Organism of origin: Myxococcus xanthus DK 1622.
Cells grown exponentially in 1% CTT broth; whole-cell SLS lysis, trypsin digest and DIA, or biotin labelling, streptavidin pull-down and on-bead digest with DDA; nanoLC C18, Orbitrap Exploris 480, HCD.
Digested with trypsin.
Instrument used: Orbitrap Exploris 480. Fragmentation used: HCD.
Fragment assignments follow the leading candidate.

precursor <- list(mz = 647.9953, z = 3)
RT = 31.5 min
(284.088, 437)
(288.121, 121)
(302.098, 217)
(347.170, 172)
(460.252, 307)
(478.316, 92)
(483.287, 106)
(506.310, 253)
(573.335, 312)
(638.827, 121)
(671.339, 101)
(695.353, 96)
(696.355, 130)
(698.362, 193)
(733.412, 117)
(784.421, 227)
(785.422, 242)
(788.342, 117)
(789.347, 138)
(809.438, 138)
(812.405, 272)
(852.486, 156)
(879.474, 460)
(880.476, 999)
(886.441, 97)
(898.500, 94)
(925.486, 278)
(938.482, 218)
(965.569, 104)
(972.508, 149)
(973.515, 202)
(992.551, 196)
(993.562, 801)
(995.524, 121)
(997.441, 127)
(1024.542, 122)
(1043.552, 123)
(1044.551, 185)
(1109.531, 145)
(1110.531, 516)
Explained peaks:
698.362	y6
812.405	y7
925.486	y8
886.441	y16^2+
Peptide matches: {"GLTDALDMTVINGSLEHR": 0.90}
Modifications: none | Theoretical neutral mass: 1940.9626 Da | Precursor error: +0.8 ppm | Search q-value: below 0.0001 | Protein: Cysteine desulfurase IscS (iscS, Q1D2G6) | Location: 333-350 | Precursor neutral mass: 1940.964 Da | Stretches of unproven order: G1-L2, T3-V10, G13-R18